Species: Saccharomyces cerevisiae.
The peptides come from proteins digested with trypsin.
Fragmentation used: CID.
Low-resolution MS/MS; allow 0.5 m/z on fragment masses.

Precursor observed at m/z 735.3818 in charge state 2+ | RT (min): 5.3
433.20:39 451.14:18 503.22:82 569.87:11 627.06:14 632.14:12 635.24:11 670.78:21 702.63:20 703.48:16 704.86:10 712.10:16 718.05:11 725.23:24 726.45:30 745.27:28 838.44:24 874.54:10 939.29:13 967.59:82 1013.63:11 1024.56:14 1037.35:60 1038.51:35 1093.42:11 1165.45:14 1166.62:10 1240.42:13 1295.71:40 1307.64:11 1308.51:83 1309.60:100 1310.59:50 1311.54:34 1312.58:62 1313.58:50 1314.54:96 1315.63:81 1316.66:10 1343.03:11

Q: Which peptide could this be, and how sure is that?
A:
* [+304.2054]-QYELEAQER [very high]

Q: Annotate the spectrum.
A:
b1: 433.20
y4: 503.22
y5: 632.14
b3: 725.23
precursor-H2O²⁺: 726.45
y6: 745.27
b4: 838.44
y7: 874.54
b5: 967.59
y8: 1037.35
b8: 1295.71

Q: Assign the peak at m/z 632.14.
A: What appears at m/z 632.14 is y5, namely the last 5 residues (EAQER), charge 1+.

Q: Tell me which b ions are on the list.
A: b1, b3, b4, b5 and b8.